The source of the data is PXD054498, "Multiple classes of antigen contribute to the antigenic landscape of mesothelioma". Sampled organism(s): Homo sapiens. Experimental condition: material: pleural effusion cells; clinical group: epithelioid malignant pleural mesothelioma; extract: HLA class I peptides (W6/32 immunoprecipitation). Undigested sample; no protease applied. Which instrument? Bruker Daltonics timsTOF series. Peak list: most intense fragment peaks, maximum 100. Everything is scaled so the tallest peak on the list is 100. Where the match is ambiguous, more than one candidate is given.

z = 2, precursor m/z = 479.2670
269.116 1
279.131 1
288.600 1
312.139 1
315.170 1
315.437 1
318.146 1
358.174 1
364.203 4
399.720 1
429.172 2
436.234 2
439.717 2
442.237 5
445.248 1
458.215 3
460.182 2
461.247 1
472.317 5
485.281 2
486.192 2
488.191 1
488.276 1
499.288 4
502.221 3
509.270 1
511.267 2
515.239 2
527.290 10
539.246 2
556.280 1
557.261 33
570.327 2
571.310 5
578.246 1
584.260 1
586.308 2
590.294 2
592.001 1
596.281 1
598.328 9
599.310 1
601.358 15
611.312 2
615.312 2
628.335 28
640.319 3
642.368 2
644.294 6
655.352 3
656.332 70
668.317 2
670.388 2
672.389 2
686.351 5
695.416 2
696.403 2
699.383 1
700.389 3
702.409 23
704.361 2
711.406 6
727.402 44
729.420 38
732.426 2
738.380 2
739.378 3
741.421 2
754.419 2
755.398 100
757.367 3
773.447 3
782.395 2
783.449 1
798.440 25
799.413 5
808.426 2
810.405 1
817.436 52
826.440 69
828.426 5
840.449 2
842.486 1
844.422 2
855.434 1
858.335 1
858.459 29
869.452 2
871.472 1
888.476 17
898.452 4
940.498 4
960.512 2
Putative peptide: VEGRDVVAL [high, 99%]
Formula: C41H72N12O14
Calculated mass: 956.5291 Da
Explained intensity: 62%
Bonds covered: 8 of 8
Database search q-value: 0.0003
Taxon: Homo sapiens
Residues whose order the peaks leave open: none
Fragment assignments: b5(2+) 279.131, b4 442.237, b5-H2O 539.246, b5 557.261, a6 628.335, b6 656.332, y6 672.389, y7-H2O 711.406, a7 727.402, y7 729.420, b7-NH3 738.380, b7 755.398, a8 798.440, b8-H2O 808.426, b8 826.440, y8-H2O 840.449, y8 858.459